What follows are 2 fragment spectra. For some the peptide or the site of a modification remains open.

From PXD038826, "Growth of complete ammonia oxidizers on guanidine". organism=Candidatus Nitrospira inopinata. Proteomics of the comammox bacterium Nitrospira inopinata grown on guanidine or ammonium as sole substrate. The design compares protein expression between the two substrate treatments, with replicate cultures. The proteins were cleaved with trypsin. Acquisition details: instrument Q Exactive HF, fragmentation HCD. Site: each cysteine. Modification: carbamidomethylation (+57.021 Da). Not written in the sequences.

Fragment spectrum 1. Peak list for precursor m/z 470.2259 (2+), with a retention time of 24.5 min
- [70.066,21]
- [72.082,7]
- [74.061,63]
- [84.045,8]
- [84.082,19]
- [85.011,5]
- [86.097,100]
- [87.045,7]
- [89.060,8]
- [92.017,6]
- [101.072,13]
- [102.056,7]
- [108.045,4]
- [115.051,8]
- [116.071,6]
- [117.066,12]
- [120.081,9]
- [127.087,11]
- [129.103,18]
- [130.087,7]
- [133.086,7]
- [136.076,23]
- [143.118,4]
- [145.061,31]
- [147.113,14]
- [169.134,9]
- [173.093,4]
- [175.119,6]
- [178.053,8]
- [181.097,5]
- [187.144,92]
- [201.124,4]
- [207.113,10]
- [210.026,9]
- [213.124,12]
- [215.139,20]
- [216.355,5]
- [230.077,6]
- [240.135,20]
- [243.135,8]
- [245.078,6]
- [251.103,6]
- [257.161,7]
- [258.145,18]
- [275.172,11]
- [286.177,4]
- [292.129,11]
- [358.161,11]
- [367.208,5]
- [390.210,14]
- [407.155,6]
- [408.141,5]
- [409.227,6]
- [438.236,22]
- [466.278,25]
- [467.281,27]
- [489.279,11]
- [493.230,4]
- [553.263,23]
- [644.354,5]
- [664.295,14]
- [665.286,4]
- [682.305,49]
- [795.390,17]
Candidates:
1. [Carbamyl]-TLEDYQK (0.80)
Explained peaks: 86.097 [imm(L/I)], 74.061 [imm(T)], 682.305 [y5], 145.061 [b1], 553.263 [y4], 136.076 [imm(Y)], 438.236 [y3], 240.135 [b2-H2O], 84.082 [imm(K-NH3)], 129.103 [y1-H2O], 258.145 [b2], 795.390 [y6], 664.295 [y5-H2O], 147.113 [y1], 101.072 [imm(Q)], 117.066 [a1], 275.172 [y2], 358.161 [internal-LED], 84.045 [imm(E-H2O)], 257.161 [y2-H2O], 130.087 [y1-NH3], 102.056 [imm(E)], 407.155 [internal-DYQ], 408.141 [internal-EDY]

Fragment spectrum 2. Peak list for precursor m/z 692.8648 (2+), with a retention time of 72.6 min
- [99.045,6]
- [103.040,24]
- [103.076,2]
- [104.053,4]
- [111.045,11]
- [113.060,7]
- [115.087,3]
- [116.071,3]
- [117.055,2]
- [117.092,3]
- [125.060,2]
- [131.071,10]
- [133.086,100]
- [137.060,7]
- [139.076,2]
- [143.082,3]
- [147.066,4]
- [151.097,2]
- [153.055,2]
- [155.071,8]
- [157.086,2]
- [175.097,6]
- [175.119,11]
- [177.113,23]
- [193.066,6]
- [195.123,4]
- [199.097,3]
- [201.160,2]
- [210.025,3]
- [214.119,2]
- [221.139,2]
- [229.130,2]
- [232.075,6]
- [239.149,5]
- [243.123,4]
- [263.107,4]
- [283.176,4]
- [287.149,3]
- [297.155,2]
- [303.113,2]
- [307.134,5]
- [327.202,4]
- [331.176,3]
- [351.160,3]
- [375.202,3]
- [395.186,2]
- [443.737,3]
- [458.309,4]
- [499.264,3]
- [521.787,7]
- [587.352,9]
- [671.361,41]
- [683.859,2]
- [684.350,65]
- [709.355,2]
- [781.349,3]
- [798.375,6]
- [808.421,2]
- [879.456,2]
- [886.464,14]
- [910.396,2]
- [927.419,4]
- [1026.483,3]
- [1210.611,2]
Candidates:
1. [Carbamyl]-VAERPSDEVLAR (0.85)
Explained peaks: 684.350 [precursor-NH3²⁺], 886.464 [y8], 175.119 [y1], 587.352 [y5], 521.787 [y9²⁺], 798.375 [b7], 458.309 [y4], 927.419 [b8], 781.349 [b7-NH3], 143.082 [b1], 499.264 [b4], 1026.483 [b9], 115.087 [a1], 443.737 [y8²⁺], 214.119 [b2], 229.130 [y2-NH3], 1210.611 [b11], 910.396 [b8-NH3], 683.859 [precursor-H2O²⁺]